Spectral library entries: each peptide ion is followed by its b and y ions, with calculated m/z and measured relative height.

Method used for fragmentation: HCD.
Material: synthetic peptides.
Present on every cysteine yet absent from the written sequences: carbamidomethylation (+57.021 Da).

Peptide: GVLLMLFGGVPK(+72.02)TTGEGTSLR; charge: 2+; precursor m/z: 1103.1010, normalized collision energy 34
157.097 <5.1> b2
175.119 <11.6> y1
270.181 <37.5> b3
288.203 <3.7> y2
375.235 <3.1> y3
383.265 <12.8> b4
476.283 <1.1> y4
514.306 <9.1> b5
533.304 <17.1> y5
609.820 <2.6> y11(2+)
627.390 <2.3> b6
662.347 <1.7> y6
719.368 <5.6> y7
820.416 <6.4> y8
888.501 <1.1> b9
921.464 <7.3> y9
1121.580 <2.4> y10
1218.632 <100.0> y11
1317.701 <7.0> y12
1374.722 <17.6> y13
1431.744 <43.4> y14
1578.812 <30.3> y15
1691.896 <11.8> y16
1822.937 <5.9> y17

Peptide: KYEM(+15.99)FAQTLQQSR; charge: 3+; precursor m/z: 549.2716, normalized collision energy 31
175.119 <17.2> y1
195.608 <0.3> y3(2+)
259.638 <2.6> y4(2+)
262.151 <14.6> y2
284.625 <5.7> b4(2+)
292.166 <2.2> b2
316.180 <4.5> y5(2+)
358.160 <1.9> b5(2+)
366.704 <1.0> y6(2+)
390.210 <32.8> y3
393.678 <7.9> b6(2+)
421.208 <3.7> b3
457.707 <1.0> b7(2+)
466.251 <0.1> y8(2+)
508.231 <5.8> b8(2+)
518.268 <100.0> y4
539.786 <0.8> y9(2+)
568.244 <19.2> b4
631.352 <32.3> y5
692.832 <0.7> b11(2+)
715.312 <24.2> b5
732.400 <40.4> y6
736.348 <0.6> b12(2+)
759.356 <3.7> y12(2+)
786.349 <16.3> b6
860.458 <14.0> y7
914.408 <9.8> b7
931.496 <1.6> y8
1015.455 <7.6> b8
1078.564 <0.2> y9
1128.539 <1.4> b9

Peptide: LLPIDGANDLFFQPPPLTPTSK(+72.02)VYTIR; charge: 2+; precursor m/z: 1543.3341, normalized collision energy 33
175.119 <4.0> y1
227.175 <2.6> b2
324.228 <2.1> b3
389.251 <3.4> y3
552.314 <5.6> y4
651.382 <2.3> y5
680.398 <1.6> b7
772.938 <3.9> y13(2+)
821.464 <4.0> y14(2+)
851.499 <2.8> y6
909.468 <3.1> b9
938.531 <2.6> y7
1136.631 <22.7> y9
1237.679 <7.1> y10
1444.747 <2.0> b13
1447.816 <6.3> y12
1544.868 <17.6> y13
1641.921 <100.0> y14
1769.980 <7.0> y15
1917.048 <5.6> y16

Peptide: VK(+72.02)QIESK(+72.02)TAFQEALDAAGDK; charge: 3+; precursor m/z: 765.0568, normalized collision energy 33
147.113 <100.0> y1
300.192 <49.3> b2
428.250 <86.2> b3
541.334 <24.1> b4
576.262 <35.6> y6
670.377 <31.5> b5
689.346 <41.3> y7
760.384 <83.0> y8
889.426 <70.3> y9
1017.485 <31.9> y10
1164.553 <49.2> y11

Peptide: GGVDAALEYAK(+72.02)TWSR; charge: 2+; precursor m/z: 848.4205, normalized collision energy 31
115.050 <0.7> b2
175.119 <72.3> y1
214.119 <24.0> b3
329.146 <17.7> b4
400.183 <19.2> b5
448.230 <13.2> y3
471.220 <31.4> b6
492.251 <2.8> y7(2+)
549.278 <40.9> y4
584.304 <13.1> b7
613.314 <2.2> y9(2+)
624.809 <4.2> b12(2+)
713.346 <20.6> b8
741.865 <2.9> y12(2+)
749.394 <34.3> y5
791.399 <6.0> y13(2+)
820.431 <46.6> y6
947.447 <3.6> b10
983.495 <100.0> y7
1112.537 <100.0> y8
1225.621 <74.0> y9
1248.611 <0.5> b12
1296.658 <48.7> y10
1367.695 <6.3> y11
1434.690 <0.7> b13
1482.722 <3.4> y12

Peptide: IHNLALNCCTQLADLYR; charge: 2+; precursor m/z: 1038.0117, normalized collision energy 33
175.119 <24.9> y1
251.150 <100.0> b2
338.182 <6.9> y2
365.193 <78.5> b3
451.266 <53.7> y3
478.277 <18.8> b4
549.314 <32.3> b5
566.293 <10.3> y4
637.330 <15.6> y5
662.398 <6.4> b6
750.414 <11.7> y6
776.441 <4.2> b7
878.473 <8.9> y7
979.521 <13.9> y8
981.470 <12.3> y16(2+)
1139.551 <21.6> y9
1299.582 <24.5> y10
1413.625 <42.4> y11
1526.709 <41.9> y12
1597.746 <36.8> y13
1710.830 <19.4> y14
1824.873 <27.9> y15

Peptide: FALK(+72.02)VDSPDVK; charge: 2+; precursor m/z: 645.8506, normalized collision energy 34
147.113 <72.9> y1
219.113 <70.2> b2
246.181 <41.1> y2
332.197 <11.0> b3
361.208 <8.3> y3
458.261 <54.1> y4
480.256 <8.9> y8(2+)
532.313 <8.6> b4
536.798 <10.0> y9(2+)
545.293 <60.0> y5
660.320 <56.5> y6
759.388 <100.0> y7
959.504 <77.3> y8
1072.589 <16.8> y9
1143.626 <9.8> y10

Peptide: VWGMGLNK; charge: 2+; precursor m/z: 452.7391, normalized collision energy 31
147.113 <10.9> y1
261.156 <22.6> y2
286.155 <24.2> b2
374.240 <7.3> y3
403.205 <1.7> y7(2+)
431.261 <19.9> y4
531.238 <0.2> b5
562.302 <12.3> y5
619.323 <100.0> y6
644.323 <0.3> b6
805.403 <32.7> y7

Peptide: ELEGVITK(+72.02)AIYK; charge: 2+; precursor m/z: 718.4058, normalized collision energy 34
147.113 <27.2> y1
243.134 <32.2> b2
310.176 <30.4> y2
423.260 <15.6> y3
429.198 <8.5> b4
494.297 <19.3> y4
528.266 <4.7> b5
694.413 <28.5> y5
795.461 <79.7> y6
908.545 <100.0> y7
1007.614 <13.7> y8
1064.635 <46.3> y9
1193.678 <26.7> y10

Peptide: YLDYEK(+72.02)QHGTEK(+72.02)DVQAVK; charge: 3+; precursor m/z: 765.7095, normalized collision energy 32
147.113 <20.3> y1
246.181 <8.7> y2
277.155 <47.3> b2
317.218 <14.6> y3
330.190 <1.4> y6(2+)
392.182 <46.8> b3
445.277 <6.2> y4
544.345 <32.8> y5
659.372 <57.9> y6
684.288 <1.8> b5
806.420 <25.2> y13(2+)
859.488 <6.1> y7
870.942 <3.4> y14(2+)
952.473 <17.4> y15(2+)
988.531 <2.5> y8
1009.987 <100.0> y16(2+)
1146.600 <12.2> y10
1283.659 <29.2> y11
1611.834 <5.6> y13

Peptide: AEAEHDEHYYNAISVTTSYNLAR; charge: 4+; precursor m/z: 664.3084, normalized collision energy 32
175.119 <76.2> y1
201.087 <27.0> b2
246.156 <28.6> y2
272.124 <14.3> b3
327.130 <10.5> b6(2+)
362.193 <18.4> y6(2+)
401.167 <3.8> b4
412.717 <37.4> y7(2+)
473.283 <26.6> y4
477.525 <21.5> b12(3+)
538.226 <23.9> b5
556.291 <35.4> y10(2+)
577.253 <10.4> b15(3+)
636.346 <50.9> y5
648.351 <12.1> y12(2+)
653.253 <27.2> b6
680.265 <84.8> b11(2+)
715.784 <82.0> b12(2+)
723.378 <35.6> y6
786.904 <5.6> y14(2+)
815.842 <4.0> b14(2+)
824.426 <100.0> y7
868.436 <8.7> y15(2+)
919.354 <4.2> b8
925.474 <28.5> y8
1082.417 <4.9> b9
1295.695 <18.8> y12

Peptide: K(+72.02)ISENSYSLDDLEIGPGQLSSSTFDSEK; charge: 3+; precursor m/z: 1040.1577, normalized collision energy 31
147.113 <12.3> y1
201.123 <9.8> b3(2+)
530.282 <23.8> b4
625.283 <22.8> y5
691.825 <14.3> y13(2+)
720.336 <24.5> y14(2+)
726.330 <38.4> y6
731.357 <11.2> b6
776.878 <7.9> y15(2+)
783.862 <20.5> b13(2+)
813.362 <15.9> y7
894.420 <100.0> b7
987.427 <7.6> y9
1094.536 <13.6> b9
1100.511 <38.5> y10
1228.569 <23.4> y11
1324.590 <86.5> b11
1382.643 <50.8> y13
1439.665 <43.3> y14

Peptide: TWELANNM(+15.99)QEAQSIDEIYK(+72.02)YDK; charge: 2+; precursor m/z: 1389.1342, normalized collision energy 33
147.113 <20.2> y1
262.140 <37.7> y2
288.134 <66.8> b2
417.177 <65.9> b3
425.203 <86.7> y3
625.319 <99.8> y4
788.383 <100.0> y5
901.467 <38.2> y6
1030.509 <30.3> y7
1145.536 <55.5> y8
1544.748 <46.0> y12

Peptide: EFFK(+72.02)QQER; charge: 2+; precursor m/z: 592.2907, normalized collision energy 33
175.119 <29.5> y1
277.118 <19.0> b2
304.162 <16.5> y2
380.701 <13.0> y5(2+)
424.187 <1.2> b3
432.220 <38.5> y3
454.235 <13.2> y6(2+)
527.769 <2.2> y7(2+)
560.279 <100.0> y4
624.303 <1.2> b4
760.395 <87.1> y5
907.463 <84.8> y6
1054.532 <3.1> y7